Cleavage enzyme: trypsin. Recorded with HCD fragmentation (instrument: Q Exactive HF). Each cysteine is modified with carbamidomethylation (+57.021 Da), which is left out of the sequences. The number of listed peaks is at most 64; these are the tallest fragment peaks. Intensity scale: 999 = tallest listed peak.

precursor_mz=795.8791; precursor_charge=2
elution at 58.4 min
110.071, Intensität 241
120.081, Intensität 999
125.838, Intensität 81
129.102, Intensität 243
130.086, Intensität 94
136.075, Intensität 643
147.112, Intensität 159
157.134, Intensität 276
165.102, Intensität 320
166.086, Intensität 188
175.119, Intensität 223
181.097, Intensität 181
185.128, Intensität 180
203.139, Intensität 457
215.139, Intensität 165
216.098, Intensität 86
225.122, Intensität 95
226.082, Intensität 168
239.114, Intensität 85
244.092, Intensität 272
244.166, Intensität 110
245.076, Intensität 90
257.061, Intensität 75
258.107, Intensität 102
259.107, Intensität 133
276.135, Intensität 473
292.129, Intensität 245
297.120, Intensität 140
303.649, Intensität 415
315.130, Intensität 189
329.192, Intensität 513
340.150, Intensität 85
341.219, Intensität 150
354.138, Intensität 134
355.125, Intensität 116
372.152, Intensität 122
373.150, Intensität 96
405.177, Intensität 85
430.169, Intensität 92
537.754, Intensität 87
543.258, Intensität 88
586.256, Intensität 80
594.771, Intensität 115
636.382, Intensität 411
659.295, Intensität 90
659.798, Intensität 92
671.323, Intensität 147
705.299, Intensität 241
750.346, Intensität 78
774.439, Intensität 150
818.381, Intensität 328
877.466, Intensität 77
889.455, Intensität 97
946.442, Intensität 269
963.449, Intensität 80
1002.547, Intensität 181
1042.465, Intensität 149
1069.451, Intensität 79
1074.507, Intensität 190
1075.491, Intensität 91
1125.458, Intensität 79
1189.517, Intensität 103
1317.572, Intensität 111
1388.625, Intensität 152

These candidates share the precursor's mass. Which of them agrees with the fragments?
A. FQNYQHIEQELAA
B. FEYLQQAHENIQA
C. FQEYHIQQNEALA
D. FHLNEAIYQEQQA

The peptide is FQEYHIQQNEALA (C).

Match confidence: 99%
Peak assignments: y_2 (203.139) | b_2 (276.135) | b_3 (405.177) | b_5 (705.299) | b_6 (818.381) | b_7 (946.442) | b_8 (1074.507) | b_8^2+ (537.754) | b_9^2+ (594.771) | b_10 (1317.572) | b_10^2+ (659.295) | b_11 (1388.625) | y_2-H2O (185.128) | b_2-NH3 (259.107) | b_9-NH3^2+ (586.256) | NEA-H2O internal (297.120) | NEA internal (315.130) | QNE-H2O internal (354.138) | QNE internal (372.152) | EYH internal (430.169) | EYHI internal (543.258) | imm. H (110.071) | imm. F (120.081) | imm. Y (136.075) | b_10^2+ M+1 (659.798)